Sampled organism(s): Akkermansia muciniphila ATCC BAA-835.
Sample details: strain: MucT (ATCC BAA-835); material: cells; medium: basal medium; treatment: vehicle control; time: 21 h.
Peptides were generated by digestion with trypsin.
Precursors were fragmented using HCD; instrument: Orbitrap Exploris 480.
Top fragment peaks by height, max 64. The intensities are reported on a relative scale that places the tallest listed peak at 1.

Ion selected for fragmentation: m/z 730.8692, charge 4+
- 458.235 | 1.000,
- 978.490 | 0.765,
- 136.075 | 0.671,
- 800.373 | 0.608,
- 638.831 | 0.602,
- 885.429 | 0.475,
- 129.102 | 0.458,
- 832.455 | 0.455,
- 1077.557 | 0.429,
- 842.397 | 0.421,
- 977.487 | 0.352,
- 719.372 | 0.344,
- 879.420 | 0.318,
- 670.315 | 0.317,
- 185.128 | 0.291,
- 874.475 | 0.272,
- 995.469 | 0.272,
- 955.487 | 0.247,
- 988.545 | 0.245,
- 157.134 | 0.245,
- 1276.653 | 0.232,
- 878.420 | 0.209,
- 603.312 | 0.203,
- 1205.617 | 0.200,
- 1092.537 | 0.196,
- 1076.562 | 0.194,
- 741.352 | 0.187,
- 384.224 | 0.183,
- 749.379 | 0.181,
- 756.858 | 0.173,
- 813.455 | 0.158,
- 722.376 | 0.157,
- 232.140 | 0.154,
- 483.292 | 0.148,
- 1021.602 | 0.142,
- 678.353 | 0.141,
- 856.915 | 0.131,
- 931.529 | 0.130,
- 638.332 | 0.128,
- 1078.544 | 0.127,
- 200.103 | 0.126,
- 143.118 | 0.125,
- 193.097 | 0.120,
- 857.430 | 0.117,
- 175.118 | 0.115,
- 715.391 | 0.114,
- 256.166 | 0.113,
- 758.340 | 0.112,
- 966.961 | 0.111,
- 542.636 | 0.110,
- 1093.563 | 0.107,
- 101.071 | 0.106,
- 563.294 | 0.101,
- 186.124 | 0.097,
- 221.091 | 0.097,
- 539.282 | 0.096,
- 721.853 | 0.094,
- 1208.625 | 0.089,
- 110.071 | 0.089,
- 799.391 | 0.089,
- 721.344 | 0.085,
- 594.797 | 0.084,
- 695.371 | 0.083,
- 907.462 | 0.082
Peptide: GAKIYGELVGYGISADAYHLTAPDPEGR, near certain, 99%
Modified residues: none; Chemical formula: C131H198N34O42; Theoretical neutral mass: 2919.4403 Da; Error: +2.5 ppm; Matched intensity: 47%; Bond coverage: 17 of 27; Protein: 3-oxoacyl-[acyl-carrier-protein] synthase 2 (Amuc_1327, B2UKM8); Residues: 252-279; Order not fixed by the main ion series: G1-E7, D16-Y18, P23-D24, P25-E26
Peak annotations:
y4+ 458.235
imm(Y) 136.075
y15++ 800.373
y17++ 885.429
b8+ 832.455
y8+ 842.397
b7+ 719.372
y6+ 670.315
y19++ 995.469
y9+ 955.487
b10+ 988.545
y10+ 1092.537
y7+ 741.352
y14++ 756.858
y2+ 232.140
y16++ 856.915
b9+ 931.529
internal YG-CO 193.097
y1+ 175.118
y18++ 966.961
a2+ 101.071
internal YG 221.091
b12+ 1208.625
imm(H) 110.071
y13++ 721.344
Probably co-isolated: ALAQVVEWMKER, 2+, precursor 730.39. Ions: b2+ 185.128, b3+ 256.166, b4+ 384.224, b5+ 483.292, y4+ 563.294, y5+ 749.379, y6+ 878.420, y7+ 977.487, y8+ 1076.562